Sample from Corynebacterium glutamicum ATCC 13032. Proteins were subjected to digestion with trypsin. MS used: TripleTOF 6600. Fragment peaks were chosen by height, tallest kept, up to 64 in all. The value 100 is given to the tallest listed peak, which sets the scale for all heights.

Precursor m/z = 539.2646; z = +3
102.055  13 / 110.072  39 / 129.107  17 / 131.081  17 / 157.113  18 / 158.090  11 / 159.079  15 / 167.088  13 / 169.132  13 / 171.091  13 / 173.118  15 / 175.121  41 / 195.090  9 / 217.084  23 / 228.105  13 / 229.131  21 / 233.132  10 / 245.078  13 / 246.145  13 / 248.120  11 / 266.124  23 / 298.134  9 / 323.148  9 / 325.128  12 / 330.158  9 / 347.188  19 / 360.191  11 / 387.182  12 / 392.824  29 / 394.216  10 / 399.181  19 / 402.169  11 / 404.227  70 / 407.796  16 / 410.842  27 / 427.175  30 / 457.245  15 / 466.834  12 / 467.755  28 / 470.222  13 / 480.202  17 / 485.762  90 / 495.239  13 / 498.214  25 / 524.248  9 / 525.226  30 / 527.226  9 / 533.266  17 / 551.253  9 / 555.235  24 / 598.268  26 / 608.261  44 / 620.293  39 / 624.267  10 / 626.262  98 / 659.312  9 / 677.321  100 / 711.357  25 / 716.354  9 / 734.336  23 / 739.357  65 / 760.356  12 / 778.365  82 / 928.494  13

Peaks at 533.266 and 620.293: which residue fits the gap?
Observed difference: 87.027. Matching residue: serine (S). Residue mass: 87.032.

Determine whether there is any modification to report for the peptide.
No modification to report.

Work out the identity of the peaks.
m/z 175.121: y(1) +R
m/z 404.227: y(4) +GTA
m/z 533.266: y(5) +E
m/z 620.293: y(6) +S
m/z 677.321: y(7) +G
m/z 778.365: y(8) +T
m/z 427.175: b(4)
m/z 498.214: b(5) +A
m/z 555.235: b(6) +G
m/z 626.262: b(7) +A
m/z 739.357: b(8) +I
m/z 158.090: y(1)-17
m/z 229.131: y(2)-17
m/z 659.312: y(7)-18
m/z 330.158: y(7)-18^2
m/z 760.356: y(8)-18
m/z 480.202: b(5)-18
m/z 608.261: b(7)-18
m/z 399.181: a(4)
m/z 711.357: a(8)
m/z 266.124: GHA internal
m/z 323.148: GHAG internal
m/z 102.055: immonium E
m/z 110.072: immonium H

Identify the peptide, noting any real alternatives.
- TMGHAGAIVTGSEGTAR: confident, 99%

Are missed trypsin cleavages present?
Count: 0.

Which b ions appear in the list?
b4, b5, b6, b7 and b8.

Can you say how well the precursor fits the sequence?
A theoretical m/z of 539.2667 puts the error at -4.0 ppm.

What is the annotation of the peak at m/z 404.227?
What appears at m/z 404.227 is y(4), namely the last 4 residues (GTAR), charge 1+.